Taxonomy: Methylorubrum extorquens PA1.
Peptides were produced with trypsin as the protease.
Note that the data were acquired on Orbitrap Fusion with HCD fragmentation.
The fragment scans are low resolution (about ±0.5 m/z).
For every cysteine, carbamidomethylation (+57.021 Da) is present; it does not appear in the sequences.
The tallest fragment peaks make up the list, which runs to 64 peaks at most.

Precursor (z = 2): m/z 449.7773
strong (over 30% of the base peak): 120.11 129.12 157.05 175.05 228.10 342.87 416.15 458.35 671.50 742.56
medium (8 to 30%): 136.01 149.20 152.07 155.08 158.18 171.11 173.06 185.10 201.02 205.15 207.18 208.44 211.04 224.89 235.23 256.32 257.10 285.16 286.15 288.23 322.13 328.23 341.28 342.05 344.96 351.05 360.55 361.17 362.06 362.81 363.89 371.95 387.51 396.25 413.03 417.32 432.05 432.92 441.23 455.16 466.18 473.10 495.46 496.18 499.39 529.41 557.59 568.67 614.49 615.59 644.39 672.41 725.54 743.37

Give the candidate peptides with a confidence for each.
[+43.0058]-LAGGVAVIR (90%)

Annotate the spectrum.
175.05 (y1) | 288.23 (y2) | 458.35 (y4) | 614.49 (y6) | 671.50 (y7) | 742.56 (y8) | 371.95 (y8++) | 157.05 (b1) | 228.10 (b2) | 285.16 (b3) | 342.05 (b4) | 129.12 (a1) | 615.59 (y6 isotope) | 672.41 (y7 isotope) | 743.37 (y8 isotope)

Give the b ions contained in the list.
b1, b2, b3 and b4.